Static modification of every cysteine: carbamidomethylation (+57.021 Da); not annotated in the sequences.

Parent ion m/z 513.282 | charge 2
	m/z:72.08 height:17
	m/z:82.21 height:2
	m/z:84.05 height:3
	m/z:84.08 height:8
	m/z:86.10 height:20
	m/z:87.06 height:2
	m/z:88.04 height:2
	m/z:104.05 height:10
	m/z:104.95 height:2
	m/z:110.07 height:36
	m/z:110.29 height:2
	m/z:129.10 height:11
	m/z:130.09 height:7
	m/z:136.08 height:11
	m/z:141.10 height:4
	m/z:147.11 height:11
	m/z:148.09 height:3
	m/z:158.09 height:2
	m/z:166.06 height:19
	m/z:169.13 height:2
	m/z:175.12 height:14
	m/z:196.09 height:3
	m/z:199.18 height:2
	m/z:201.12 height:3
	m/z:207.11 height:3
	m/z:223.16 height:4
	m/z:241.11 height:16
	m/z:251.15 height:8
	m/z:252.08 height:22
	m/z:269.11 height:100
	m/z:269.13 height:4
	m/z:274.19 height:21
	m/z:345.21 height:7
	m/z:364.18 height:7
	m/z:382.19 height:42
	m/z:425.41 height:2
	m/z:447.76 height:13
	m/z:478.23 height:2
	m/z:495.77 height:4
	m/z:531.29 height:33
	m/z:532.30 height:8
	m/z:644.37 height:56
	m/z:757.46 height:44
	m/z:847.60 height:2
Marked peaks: b_2 269.11 | y_6 644.37 | y_7 757.46 | b_3 382.19 | Imm-H 110.07 | y_5 531.29 | y_2 274.19 | Imm-L/I 86.10 | Imm-V 72.08 | a_2 241.11 | y_1 175.12 | y_8(2+) 447.76 | Imm-M 104.05 | HL internal 251.15 | b_3-H2O 364.18 | HL-CO internal 223.16 | Imm-E-H2O 84.05 | y_1-NH3 158.09
Peptide: MHLLGAEVR (prob. 99%)
Modified residues: none | Elemental formula: C44H76N14O12S | Calculated mass: 1024.5488 Da | Matched intensity: 75% | Bonds covered: 6 of 8 | Protein's organism: Helicobacter pylori | Measured neutral mass: 1024.549 Da | Order taken from the database: G5-E7

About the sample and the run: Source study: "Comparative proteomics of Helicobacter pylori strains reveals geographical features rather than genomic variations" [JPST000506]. Cleaved with trypsin.